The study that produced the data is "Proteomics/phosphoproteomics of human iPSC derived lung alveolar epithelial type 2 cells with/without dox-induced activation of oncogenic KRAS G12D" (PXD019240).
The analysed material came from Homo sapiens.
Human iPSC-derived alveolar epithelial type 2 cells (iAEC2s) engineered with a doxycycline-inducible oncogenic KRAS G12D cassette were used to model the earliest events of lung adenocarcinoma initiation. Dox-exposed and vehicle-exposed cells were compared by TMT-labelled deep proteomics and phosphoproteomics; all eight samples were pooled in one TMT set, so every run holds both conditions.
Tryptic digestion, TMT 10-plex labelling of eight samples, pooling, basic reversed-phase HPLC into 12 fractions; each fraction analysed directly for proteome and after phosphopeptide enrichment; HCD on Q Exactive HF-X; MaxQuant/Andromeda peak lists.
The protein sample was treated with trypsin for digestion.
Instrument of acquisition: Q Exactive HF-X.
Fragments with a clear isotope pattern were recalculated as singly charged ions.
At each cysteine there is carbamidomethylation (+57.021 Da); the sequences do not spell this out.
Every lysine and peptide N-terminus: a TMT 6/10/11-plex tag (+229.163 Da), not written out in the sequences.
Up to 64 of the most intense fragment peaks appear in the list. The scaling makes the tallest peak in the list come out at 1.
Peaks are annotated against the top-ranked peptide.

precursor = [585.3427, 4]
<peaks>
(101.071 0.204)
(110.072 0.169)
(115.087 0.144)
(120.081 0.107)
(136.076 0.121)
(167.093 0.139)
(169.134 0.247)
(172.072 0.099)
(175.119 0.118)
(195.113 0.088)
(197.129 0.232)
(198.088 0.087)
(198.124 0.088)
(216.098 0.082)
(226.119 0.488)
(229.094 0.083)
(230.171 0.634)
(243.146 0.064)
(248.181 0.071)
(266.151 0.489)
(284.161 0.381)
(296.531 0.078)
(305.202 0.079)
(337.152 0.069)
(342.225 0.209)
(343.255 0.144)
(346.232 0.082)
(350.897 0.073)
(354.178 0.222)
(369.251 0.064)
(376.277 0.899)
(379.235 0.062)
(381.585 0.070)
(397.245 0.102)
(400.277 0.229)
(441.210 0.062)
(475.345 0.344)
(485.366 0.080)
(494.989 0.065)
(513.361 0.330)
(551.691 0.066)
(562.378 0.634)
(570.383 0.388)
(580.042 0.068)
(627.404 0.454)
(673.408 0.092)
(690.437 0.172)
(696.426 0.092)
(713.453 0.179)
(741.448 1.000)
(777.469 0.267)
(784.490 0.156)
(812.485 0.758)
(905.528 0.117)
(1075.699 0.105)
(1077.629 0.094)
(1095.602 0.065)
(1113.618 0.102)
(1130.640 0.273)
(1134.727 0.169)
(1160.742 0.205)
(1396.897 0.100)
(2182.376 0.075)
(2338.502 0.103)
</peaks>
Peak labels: 376.277 = y_1 +K | 475.345 = y_2 +V | 562.378 = y_3 +S | 690.437 = y_4 +Q | 777.469 = y_5 +S | 905.528 = y_6 +Q | 1130.640 = y_8 +PQ | 343.255 = b_1 +L | 400.277 = b_2 +G | 513.361 = b_3 +L | 570.383 = b_4 +G | 627.404 = b_5 +G | 741.448 = b_6 +N | 812.485 = b_7 +A | 673.408 = y_4-NH3 | 1113.618 = y_8-NH3 | 1077.629 = b_10-H2O | 485.366 = a_3 | 713.453 = a_6 | 784.490 = a_7 | 169.134 = int(PV-CO) | 172.072 = int(GN) | 197.129 = int(PV) | 198.088 = int(QS-H2O) | 198.124 = int(PQ-CO) | 216.098 = int(QS) | 226.119 = int(PQ) | 229.094 = int(GGN) | 266.151 = int(PVS-H2O) | 284.161 = int(PVS) | 354.178 = int(PQQ) | 397.245 = int(PVSI) | 441.210 = int(PQQS) | 101.071 = imm Q | 230.171 = tag ion
Best candidate: LGLGGNAPVSIPQQSQSVK [99%]
Elemental formula: C97[13C]8H178N26[15N]2O31 | Precursor error: -0.2 ppm | Backbone bonds with an ion: 14 of 18 | Protein: Activity-dependent neuroprotector homeobox protein (ADNP, Q9H2P0) | Observed mass: 2337.342 Da | Order not fixed by the main ion series: P8-I11, P12-Q13